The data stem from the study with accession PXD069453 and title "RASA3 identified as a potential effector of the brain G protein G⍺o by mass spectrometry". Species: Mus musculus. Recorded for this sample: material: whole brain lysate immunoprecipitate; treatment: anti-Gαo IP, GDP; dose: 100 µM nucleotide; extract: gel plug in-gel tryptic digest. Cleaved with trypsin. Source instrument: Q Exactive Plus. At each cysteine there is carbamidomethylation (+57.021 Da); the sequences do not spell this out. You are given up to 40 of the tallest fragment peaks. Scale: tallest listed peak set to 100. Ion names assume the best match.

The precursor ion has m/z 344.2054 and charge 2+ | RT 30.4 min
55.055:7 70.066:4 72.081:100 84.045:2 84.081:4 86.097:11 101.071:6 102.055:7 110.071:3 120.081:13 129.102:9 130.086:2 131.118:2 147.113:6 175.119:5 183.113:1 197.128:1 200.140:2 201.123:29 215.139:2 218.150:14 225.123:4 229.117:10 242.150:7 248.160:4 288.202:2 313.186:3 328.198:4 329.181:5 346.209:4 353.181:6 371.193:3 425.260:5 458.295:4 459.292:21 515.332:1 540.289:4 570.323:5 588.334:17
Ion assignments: y1 +K (147.113), y2 +A (218.150), y4 +AG (346.209), y5 +L (459.292), y6 +E (588.334), b2 +VE (229.117), y1-H2O (129.102), y1-NH3 (130.086), y2-H2O (200.140), y4-H2O (328.198), y4-NH3 (329.181), y6-H2O (570.323), a2 (201.123), internal LAG (242.150), internal LAGA (313.186), internal ELAG (371.193), V immonium (72.081), E-H2O immonium (84.045), K-NH3 immonium (84.081), L/I immonium (86.097), E immonium (102.055)
Putative IDs:
  VELAGAK, 98%
Molecular formula: C30H54N8O10
Calculated monoisotopic mass: 686.3963 Da
Precursor mass error: -0.1 ppm
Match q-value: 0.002
Source protein: Septin-9 (Septin9, Q80UG5)
Protein's organism: Mus musculus
Order not fixed by the main ion series: A4-G5